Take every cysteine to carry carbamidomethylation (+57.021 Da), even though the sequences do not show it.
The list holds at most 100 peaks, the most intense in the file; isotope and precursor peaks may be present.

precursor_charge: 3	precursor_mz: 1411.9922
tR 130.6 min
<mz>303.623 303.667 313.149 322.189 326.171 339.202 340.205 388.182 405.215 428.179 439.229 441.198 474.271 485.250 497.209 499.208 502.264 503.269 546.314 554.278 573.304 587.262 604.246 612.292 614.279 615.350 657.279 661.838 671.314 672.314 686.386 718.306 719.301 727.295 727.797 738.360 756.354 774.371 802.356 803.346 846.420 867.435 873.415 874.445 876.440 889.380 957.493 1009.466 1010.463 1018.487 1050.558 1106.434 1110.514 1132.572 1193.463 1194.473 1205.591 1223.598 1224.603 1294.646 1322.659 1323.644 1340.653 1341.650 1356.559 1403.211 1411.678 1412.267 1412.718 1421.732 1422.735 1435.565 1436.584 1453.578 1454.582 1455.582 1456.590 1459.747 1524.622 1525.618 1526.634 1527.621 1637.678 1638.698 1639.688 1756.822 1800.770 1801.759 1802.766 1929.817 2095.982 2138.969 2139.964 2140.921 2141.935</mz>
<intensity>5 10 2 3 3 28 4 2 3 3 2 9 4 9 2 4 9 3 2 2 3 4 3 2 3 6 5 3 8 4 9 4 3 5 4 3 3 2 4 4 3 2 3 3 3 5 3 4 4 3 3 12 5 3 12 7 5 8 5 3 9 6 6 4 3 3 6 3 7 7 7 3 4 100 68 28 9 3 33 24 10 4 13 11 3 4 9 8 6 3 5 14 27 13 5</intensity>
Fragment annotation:
ion	m/z
y(12)	1453.578
y(12) 13C	1454.582
y(13)	1524.622
y(12) 13C2	1455.582
internal-PLQ	339.202
y(18) 13C	2139.964
y(13) 13C	1525.618
y(18)	2138.969
y(14)	1637.678
y(9)	1106.434
y(10)	1193.463
y(13) 13C2	1526.634
y(12) 13C3	1456.590
y(15)	1800.770
internal-PLQYLA	686.386
b(12)	1322.659
y(3)	485.250
internal-PLQY	502.264
b(11)	1223.598
y(15) 13C	1801.759
y(5)	671.314
b(13) 13C	1422.735
y(10) 13C	1194.473
b(13)	1421.732
internal-PLQYL	615.350
y(15) 13C2	1802.766
b(11) 13C	1224.603
b(10)	1110.514
y(12)²⁺	727.295
b(11)-H2O	1205.591
b(21)	2095.982
y(7)	889.380
y(6)	802.356
y(12)²⁺ 13C	727.797
b(6)	587.262
b(9)	1009.466
b(9) 13C	1010.463
internal-PLQ 13C	340.205
b(7)	718.306
y(5) 13C	672.314
y(2)	322.189
b(12)²⁺	661.838
y(12)-H2O	1435.565
internal-LQY	405.215
b(17)²⁺	876.440
internal-PLQY 13C	503.269
b(17)-H2O²⁺	867.435
b(11)²⁺	612.292
Candidate: LTDADAMKYTIVVSATASDAAPLQYLAPYSGCSMGEYFR (0.99)
Mods: only the fixed ones
Calculated mass: 4232.9745 Da
Error: -4.7 ppm
Backbone bonds with an ion: 20 of 38
Neutral mass: 4232.955 Da
Stretches of unproven order: L1-A6, K8-Y9, S14-A17, S18-A21, P22-Q24, P28-Y29, G31-C32, G35-E36, F38-R39

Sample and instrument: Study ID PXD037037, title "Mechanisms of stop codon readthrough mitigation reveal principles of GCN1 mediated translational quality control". The study's record names Caenorhabditis elegans and Homo sapiens. Worm lysates were used for GFP-Trap or UV-crosslinked biotinylated-probe mRNA pull-down. Bound proteins were digested on-bead with the iST kit (trypsin) and measured label-free on a Q Exactive HF. Enzyme used for proteolysis: trypsin. Data were collected with HCD fragmentation on Q Exactive HF.